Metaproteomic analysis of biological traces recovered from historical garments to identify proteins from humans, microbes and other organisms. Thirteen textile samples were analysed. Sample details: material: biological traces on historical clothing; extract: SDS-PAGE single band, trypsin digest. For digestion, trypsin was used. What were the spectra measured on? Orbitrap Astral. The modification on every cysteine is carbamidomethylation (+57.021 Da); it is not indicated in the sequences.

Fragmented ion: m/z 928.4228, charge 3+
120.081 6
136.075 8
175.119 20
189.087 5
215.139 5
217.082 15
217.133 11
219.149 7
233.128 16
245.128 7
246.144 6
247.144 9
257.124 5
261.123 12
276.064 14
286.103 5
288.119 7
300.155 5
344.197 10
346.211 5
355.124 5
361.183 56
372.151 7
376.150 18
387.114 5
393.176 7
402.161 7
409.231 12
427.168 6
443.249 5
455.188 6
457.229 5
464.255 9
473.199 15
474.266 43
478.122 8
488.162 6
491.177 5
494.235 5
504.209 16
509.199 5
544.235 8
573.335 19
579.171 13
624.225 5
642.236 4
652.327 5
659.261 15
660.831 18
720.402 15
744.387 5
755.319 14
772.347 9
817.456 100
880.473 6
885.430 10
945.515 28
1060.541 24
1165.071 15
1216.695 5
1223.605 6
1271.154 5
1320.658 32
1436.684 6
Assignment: TDANAADLLTSDCDPYDQPFVIGER 50%; else TDANAADLLTSDCDPYDQPFVLGER 50%
Mass alone cannot separate the I and L versions.
Neutral mass: 2782.247 Da
Explained peaks under the best match:
175.119 y1
361.183 y3
474.266 y4
573.335 y5
720.402 y6
817.456 y7
409.231 y7^2
945.515 y8
1060.541 y9
1223.605 y10
1320.658 y11
660.831 y11^2
217.082 b2
288.119 b3
402.161 b4
473.199 b5
544.235 b6
659.261 b7
772.347 b8
885.430 b9
464.255 y8-H2O^2
455.188 b5-H2O
642.236 b7-NH3
755.319 b8-NH3
189.087 a2
215.139 internal LT
217.133 internal PF-CO
219.149 internal FV-CO
233.128 internal PY-CO
245.128 internal PF
247.144 internal FV
257.124 internal ANA
261.123 internal PY
276.064 internal DC
300.155 internal ADL
344.197 internal PFV
372.151 internal DANA
376.150 internal DPY
443.249 internal DLLT
478.122 internal SDCD
491.177 internal DPYD
504.209 internal PYDQ
120.081 imm F
136.075 imm Y